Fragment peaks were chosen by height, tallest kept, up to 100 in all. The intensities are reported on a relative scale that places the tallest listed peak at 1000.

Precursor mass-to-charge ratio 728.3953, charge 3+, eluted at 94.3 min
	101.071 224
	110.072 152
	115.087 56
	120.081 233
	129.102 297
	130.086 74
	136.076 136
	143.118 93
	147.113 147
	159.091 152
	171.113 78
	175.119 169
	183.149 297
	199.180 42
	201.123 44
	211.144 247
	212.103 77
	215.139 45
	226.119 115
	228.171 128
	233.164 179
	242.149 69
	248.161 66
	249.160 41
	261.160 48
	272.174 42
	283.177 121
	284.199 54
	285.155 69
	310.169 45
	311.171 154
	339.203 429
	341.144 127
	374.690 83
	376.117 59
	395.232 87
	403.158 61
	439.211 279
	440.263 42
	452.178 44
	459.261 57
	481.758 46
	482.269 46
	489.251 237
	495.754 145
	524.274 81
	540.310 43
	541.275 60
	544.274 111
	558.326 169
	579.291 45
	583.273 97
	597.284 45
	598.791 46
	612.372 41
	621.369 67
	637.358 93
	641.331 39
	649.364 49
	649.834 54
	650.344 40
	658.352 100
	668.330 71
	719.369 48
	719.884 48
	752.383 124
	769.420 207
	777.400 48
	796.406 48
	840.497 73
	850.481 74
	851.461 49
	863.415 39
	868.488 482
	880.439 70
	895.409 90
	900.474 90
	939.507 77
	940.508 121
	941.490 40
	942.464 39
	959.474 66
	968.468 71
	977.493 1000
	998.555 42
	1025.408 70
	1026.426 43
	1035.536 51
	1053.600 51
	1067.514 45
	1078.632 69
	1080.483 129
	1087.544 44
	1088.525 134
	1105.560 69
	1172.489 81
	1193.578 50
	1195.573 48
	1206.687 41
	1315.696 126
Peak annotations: 147.113 [y1 +K], 248.161 [y2 +T], 395.232 [y3 +F], 524.274 [y4 +E], 637.358 [y5 +L], 752.383 [y6 +D], 880.439 [y7 +Q], 977.493 [y8 +P], 489.251 [y8(2+)], 1105.560 [y9 +Q], 1315.696 [y11 +PL], 658.352 [y11(2+)], 228.171 [b2 +VK], 558.326 [b6], 769.420 [b9 +PGG], 868.488 [b10 +V], 1078.632 [b12 +PL], 1206.687 [b13 +Q], 129.102 [y1-18], 130.086 [y1-17], 863.415 [y7-17], 959.474 [y8-18], 1087.544 [y9-18], 1088.525 [y9-17], 544.274 [y9-18(2+)], 649.834 [y11-17(2+)], 211.144 [b2-17], 540.310 [b6-18], 850.481 [b10-18], 851.461 [b10-17], 840.497 [a10], 212.103 [PGG internal], 226.119 [QP internal], 242.149 [LQ internal], 311.171 [PGGV internal], 339.203 [PLQ internal], 341.144 [PQD internal], 583.273 [PQDLE internal], 101.071 [immonium Q], 120.081 [immonium F]
Peptide: VKTSAAPGGVPLQPQDLEFTK - 99%
Precursor mass error: +0.3 ppm
Cleavages seen: 13 of 20
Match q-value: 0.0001
Stretches of unproven order: V1-K2, T3-A6, P7-G9, P11-L12

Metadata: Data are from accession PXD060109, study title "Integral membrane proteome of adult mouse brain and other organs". Sample from Mus musculus. Sample conditions: genotype: wild type; material: kidney; extract: integral membrane fraction (carbonate-extracted); time: adult. Proteins were cut into peptides with trypsin.